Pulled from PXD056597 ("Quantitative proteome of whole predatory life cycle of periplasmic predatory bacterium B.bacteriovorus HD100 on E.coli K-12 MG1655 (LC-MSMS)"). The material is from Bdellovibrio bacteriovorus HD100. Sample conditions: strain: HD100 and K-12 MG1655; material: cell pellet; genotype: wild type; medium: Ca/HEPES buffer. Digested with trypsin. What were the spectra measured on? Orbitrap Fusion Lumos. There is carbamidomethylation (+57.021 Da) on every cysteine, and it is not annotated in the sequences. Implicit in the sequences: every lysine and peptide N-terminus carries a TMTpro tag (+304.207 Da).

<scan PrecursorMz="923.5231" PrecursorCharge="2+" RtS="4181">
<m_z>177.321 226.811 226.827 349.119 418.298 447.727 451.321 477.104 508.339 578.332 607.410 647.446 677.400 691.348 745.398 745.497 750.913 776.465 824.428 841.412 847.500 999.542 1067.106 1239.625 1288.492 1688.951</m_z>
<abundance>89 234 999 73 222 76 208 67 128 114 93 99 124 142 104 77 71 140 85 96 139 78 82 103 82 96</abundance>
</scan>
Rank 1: ICVVAGYGDVGK
Confidence: confident
Monoisotopic mass: 1845.0316 Da | Mass error: +0.1 ppm | Residues whose order the peaks leave open: G6-D9
Peak labels: 418.298 [b1] | 451.321 [y1] | 776.465 [b4] | 847.500 [b5] | 508.339 [y2] | 677.400 [b3] | 578.332 [b2] | 1239.625 [b9] | 607.410 [y3] | 999.542 [y7]